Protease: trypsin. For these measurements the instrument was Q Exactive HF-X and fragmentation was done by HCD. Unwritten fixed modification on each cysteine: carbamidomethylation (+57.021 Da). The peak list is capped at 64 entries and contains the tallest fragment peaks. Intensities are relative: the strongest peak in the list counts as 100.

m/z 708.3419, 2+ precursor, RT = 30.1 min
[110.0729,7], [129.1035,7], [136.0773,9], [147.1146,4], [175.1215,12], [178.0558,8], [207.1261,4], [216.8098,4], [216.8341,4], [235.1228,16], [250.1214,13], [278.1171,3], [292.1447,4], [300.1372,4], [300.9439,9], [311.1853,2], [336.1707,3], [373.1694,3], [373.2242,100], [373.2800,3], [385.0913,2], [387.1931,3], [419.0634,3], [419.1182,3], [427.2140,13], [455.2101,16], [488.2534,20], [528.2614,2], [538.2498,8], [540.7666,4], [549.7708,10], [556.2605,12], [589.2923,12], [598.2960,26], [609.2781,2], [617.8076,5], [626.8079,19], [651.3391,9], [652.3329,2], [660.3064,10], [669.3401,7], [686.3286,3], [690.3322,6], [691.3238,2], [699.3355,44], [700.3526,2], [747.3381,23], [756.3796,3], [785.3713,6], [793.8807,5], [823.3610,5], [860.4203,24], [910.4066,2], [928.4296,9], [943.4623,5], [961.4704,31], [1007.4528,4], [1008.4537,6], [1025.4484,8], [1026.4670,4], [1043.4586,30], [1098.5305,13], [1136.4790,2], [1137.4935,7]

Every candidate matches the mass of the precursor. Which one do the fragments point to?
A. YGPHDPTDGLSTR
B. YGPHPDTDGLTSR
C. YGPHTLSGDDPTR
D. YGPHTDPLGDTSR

Option C. The number of matched b and y ions is 7 for A, 7 for B, 17 for C and 9 for D.

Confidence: 99%
Ion assignments: 110.07: imm H, 136.08: imm Y, 175.12: y1, 207.13: int PH-CO, 235.12: int PH, 292.14: int GPH, 300.14: b3-H2O, 336.17: int PHT, 373.22: y3, 427.21: a4, 455.21: b4, 488.25: y4, 528.26: a5, 538.25: b5-H2O, 540.77: y10-H2O^2, 549.77: y10^2, 556.26: b5, 589.29: y11-H2O^2, 598.30: y11^2, 617.81: y12-H2O^2, 626.81: y12^2, 651.34: b6-H2O, 660.31: y6, 669.34: b6, 699.34: precursor-H2O^2, 747.34: y7, 756.38: b7, 860.42: y8, 928.43: b9, 943.46: y9-H2O, 961.47: y9, 1025.45: b10-H2O, 1043.46: b10, 1098.53: y10